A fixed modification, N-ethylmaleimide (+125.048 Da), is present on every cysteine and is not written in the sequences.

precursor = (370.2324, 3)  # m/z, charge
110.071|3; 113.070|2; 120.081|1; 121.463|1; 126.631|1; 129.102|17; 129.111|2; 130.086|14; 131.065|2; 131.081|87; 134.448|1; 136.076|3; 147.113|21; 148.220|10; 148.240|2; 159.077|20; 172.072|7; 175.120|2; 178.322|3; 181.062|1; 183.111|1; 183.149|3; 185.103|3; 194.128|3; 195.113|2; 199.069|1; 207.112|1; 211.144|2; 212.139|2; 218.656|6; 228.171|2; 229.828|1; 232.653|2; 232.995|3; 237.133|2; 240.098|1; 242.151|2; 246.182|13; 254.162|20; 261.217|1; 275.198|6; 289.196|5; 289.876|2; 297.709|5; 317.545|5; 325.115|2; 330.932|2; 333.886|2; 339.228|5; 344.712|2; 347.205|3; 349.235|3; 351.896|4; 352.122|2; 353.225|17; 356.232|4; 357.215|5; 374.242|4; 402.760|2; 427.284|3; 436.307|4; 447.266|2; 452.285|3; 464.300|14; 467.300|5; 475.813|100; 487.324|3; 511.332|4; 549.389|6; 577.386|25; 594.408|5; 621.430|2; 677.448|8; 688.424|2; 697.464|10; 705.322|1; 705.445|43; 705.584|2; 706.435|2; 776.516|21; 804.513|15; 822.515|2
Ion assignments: 147.11 = y1 +K; 246.18 = y2 +V; 374.24 = y3 +Q; 487.32 = y4 +L; 697.46 = y6 +PL; 349.24 = y6^2+; 427.28 = y7^2+ +R; 475.81 = y8^2+ +P; 317.55 = y8^3+; 511.33 = y9^2+ +A; 159.08 = b2 +SA; 129.10 = y1-H2O; 130.09 = y1-NH3; 228.17 = y2-H2O; 356.23 = y3-H2O; 357.22 = y3-NH3; 467.30 = y8-NH3^2+; 131.08 = a2; 183.15 = internal PL-CO; 211.14 = internal PL; 242.15 = internal LQ; 254.16 = internal PR; 452.29 = internal PLLQ; 464.30 = internal PRPL; 577.39 = internal PRPLL; 705.45 = internal PRPLLQ
Possible identities:
1. SAPRPLLQVK - almost certain
Modified residues: none | Monoisotopic mass: 1107.6764 Da | Precursor mass error: -1.0 ppm | Matched intensity: 68% | Bonds covered: 8 of 9 | Neutral mass: 1107.675 Da | Order not shown by the fragments: P5-L6

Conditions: Species listed for the study: Yarrowia lipolytica and Rhodotorula toruloides. The sample: strain: IFO0880; material: cells; method: label-free data-dependent acquisition, Orbitrap Fusion Lumos. Protein cleavage by trypsin. Fragmentation type: HCD.